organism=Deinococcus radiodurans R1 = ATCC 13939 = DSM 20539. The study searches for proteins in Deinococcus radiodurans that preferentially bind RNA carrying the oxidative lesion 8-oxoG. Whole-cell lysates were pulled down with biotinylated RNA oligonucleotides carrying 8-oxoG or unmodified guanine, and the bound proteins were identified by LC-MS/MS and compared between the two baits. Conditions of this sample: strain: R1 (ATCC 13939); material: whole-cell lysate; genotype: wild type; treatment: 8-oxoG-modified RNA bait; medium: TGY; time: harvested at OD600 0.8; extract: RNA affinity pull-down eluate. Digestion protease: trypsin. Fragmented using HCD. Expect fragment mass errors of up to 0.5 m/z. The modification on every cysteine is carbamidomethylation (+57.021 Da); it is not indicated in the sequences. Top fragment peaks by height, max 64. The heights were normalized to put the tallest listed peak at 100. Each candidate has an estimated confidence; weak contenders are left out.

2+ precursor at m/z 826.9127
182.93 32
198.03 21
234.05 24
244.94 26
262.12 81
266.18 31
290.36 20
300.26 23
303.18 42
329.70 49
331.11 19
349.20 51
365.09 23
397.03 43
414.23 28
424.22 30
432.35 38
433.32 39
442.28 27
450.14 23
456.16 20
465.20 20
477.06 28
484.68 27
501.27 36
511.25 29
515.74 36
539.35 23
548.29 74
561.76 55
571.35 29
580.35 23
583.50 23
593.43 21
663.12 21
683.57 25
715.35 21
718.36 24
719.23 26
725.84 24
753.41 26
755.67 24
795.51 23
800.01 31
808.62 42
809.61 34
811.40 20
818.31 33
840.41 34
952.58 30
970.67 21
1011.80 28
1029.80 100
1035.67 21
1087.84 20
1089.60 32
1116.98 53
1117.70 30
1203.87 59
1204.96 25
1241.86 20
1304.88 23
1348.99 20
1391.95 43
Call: M[Oxidation]NSTSSPTIAVTAATGK - very strong, 99%
Modified residues: oxidation on M1
Formula: C67H117N19O27S
Calculated monoisotopic mass: 1651.8087 Da
Matched intensity: 38%
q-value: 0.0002
Protein: NAD(P)-binding domain-containing protein (DR_0011, Q9RYD9)
Position in protein: 1-17
Neutral mass: 1651.811 Da
Fragment annotation:
182.93 32 ?
198.03 21 ?
234.05 24 ?
244.94 26 ?
262.12 81 b2
266.18 31 ?
290.36 20 ?
300.26 23 ?
303.18 42 ?
329.70 49 ?
331.11 19 b3-18
349.20 51 b3
365.09 23 ?
397.03 43 ?
414.23 28 ?
424.22 30 ?
432.35 38 b4-18
433.32 39 b4-17
442.28 27 ?
450.14 23 b4
456.16 20 ?
465.20 20 ?
477.06 28 ?
484.68 27 ?
501.27 36 ?
511.25 29 ?
515.74 36 y11^2
539.35 23 ?
548.29 74 y6
561.76 55 ?
571.35 29 ?
580.35 23 ?
583.50 23 ?
593.43 21 ?
663.12 21 ?
683.57 25 ?
715.35 21 ?
718.36 24 y8
719.23 26 ?
725.84 24 ?
753.41 26 ?
755.67 24 ?
795.51 23 ?
800.01 31 ?
808.62 42 ?
809.61 34 ?
811.40 20 ?
818.31 33 precursor-18^2
840.41 34 ?
952.58 30 ?
970.67 21 ?
1011.80 28 y11-18
1029.80 100 y11
1035.67 21 ?
1087.84 20 ?
1089.60 32 ?
1116.98 53 y12
1117.70 30 ?
1203.87 59 y13
1204.96 25 y13+i
1241.86 20 ?
1304.88 23 y14
1348.99 20 b14
1391.95 43 y15